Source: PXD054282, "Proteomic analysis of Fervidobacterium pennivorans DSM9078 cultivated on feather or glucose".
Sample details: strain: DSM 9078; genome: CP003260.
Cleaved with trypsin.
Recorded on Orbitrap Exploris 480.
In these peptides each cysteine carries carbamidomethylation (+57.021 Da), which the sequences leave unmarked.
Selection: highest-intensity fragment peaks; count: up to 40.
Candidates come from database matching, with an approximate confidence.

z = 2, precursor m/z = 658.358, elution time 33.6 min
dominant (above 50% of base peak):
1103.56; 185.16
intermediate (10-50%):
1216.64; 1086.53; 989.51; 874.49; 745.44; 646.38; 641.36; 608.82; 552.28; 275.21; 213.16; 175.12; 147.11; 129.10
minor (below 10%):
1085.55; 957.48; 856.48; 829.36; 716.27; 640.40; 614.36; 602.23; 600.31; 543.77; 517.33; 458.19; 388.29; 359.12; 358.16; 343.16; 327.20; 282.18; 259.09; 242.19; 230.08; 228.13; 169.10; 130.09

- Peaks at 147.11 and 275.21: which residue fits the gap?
  Gap: 128.10 | Match: lysine (K) | Residue mass: 128.09

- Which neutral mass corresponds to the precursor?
  Multiplying (m/z − 1.00728) by 2 gives a neutral mass of 1314.701 Da.

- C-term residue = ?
  That is lysine (K).

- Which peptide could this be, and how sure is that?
  VLNDEVEELKK, probability 0.99

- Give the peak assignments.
  y1-H2O+ (129.10) | y1-NH3+ (130.09) | y1+ (147.11) | a2+ (185.16) | b2+ (213.16) | internal LN (228.13) | internal ND (230.08) | internal LK (242.19) | internal EE (259.09) | y2+ (275.21) | b3+ (327.20) | internal LND (343.16) | internal EVE (358.16) | internal NDE (359.12) | y3+ (388.29) | internal NDEV (458.19) | y4+ (517.33) | y9-NH3++ (543.77) | y9++ (552.28) | y10-NH3++ (600.31) | y10++ (608.82) | y5+ (646.38) | y6+ (745.44) | y7-H2O+ (856.48) | y7+ (874.49) | y8+ (989.51) | y9-H2O+ (1085.55) | y9-NH3+ (1086.53) | y9+ (1103.56) | y10+ (1216.64)

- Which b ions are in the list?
  b2 and b3.